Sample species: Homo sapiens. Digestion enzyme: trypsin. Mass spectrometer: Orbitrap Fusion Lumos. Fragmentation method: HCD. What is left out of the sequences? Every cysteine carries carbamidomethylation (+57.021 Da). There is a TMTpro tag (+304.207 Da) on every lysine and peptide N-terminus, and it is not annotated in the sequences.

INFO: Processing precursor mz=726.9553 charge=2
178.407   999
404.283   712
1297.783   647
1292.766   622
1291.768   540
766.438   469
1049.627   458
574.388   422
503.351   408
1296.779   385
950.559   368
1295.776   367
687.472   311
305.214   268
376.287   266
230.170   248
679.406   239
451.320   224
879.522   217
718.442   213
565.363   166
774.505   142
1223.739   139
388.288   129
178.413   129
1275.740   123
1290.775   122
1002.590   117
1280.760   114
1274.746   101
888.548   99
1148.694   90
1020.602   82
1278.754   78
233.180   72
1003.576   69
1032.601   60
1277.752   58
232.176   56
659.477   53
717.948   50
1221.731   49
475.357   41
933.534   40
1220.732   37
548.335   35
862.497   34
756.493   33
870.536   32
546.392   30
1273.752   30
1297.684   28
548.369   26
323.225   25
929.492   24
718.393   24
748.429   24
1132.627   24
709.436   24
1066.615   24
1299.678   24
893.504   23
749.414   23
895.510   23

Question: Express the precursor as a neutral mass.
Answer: 1451.896 Da, where the mass equals 2 times (m/z − 1.00728).

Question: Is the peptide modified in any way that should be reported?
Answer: No modifications to list.

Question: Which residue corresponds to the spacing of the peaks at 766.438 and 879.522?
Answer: The interval measures 113.084 and matches leucine or isoleucine (L/I), residue mass 113.084.

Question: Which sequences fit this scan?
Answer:
1. VVALSNNK 99%

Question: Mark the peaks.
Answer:
  404.283 b1
  766.438 y4
  1049.627 y7
  574.388 b3
  503.351 b2
  950.559 y6
  687.472 b4
  305.214 intact tag
  376.287 a1
  679.406 y3
  451.320 y1
  879.522 y5
  718.442 parent-NH3++
  565.363 y2
  774.505 b5
  1002.590 b7
  888.548 b6
  1032.601 y7-NH3
  659.477 a4
  717.948 parent-H2O++
  475.357 a2
  933.534 y6-NH3
  548.335 y2-NH3
  862.497 y5-NH3
  756.493 b5-H2O
  870.536 b6-H2O
  546.392 a3
  748.429 y4-H2O
  749.414 y4-NH3

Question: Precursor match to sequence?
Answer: Theoretical m/z 726.9551; mass error +0.2 ppm.

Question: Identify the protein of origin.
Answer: Erbin (ERBIN, Q96RT1), residues 626 to 633.

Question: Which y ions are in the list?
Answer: y1, y2, y3, y4, y5, y6 and y7.